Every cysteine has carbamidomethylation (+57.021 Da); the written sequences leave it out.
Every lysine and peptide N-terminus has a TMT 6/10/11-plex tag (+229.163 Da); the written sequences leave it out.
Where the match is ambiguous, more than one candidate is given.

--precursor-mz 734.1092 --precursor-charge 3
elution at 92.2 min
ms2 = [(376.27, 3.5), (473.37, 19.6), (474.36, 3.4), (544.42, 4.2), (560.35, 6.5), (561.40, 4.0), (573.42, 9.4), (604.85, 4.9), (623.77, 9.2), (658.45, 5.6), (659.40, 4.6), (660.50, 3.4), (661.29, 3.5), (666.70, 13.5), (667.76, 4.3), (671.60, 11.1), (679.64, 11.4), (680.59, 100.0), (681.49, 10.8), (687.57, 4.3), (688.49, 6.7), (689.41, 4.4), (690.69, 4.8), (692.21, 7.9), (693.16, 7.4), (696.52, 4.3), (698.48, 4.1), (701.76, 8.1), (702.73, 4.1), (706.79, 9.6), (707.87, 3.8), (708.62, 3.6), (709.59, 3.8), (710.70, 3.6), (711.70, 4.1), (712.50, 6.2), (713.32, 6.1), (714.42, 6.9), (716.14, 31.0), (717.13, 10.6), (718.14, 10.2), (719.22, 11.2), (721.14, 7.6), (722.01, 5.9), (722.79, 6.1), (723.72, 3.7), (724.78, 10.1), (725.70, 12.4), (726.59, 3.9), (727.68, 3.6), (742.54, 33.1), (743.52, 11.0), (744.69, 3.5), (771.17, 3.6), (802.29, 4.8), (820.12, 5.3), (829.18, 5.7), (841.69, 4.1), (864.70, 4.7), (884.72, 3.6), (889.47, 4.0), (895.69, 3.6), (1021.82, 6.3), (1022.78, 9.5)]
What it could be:
- SSGKTPETLVPTAPK	near certain, 99%
Elemental formula: C90[13C]12H173N20[15N]3O29; Matched intensity: 36%; Cleavages seen: 6 of 14; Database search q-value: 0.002; Source protein: Mediator of DNA damage checkpoint protein 1 (MDC1, Q14676); Residues: 1399-1413; Organism: Homo sapiens; Residues whose order the peaks leave open: S1-E7, P11-T12, P14-K15
Fragment assignments:
- 473.37: y2
- 474.36: y2+i
- 544.42: y3
- 573.42: b7(2+)
- 623.77: b8(2+)
- 671.60: b9-H2O(2+)
- 680.59: b9(2+)
- 742.54: y5
- 743.52: y5+i

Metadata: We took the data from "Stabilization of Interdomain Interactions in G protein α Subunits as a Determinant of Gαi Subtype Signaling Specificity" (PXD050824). Source species: Homo sapiens. Proximity-labeling proteomics compared the interaction partners of the closely related G protein subunits Gαi1 and Gαi2 to explain why Gαi1 engages targets such as PDZ-RhoGEF more strongly. Labeled proteins were digested on bead, multiplexed with TMT 11-plex and fractionated, so each run mixes all conditions. The protein sample was treated with trypsin for digestion. Acquisition: CID on Orbitrap Fusion. MS2 resolution: low (0.5 m/z tolerance).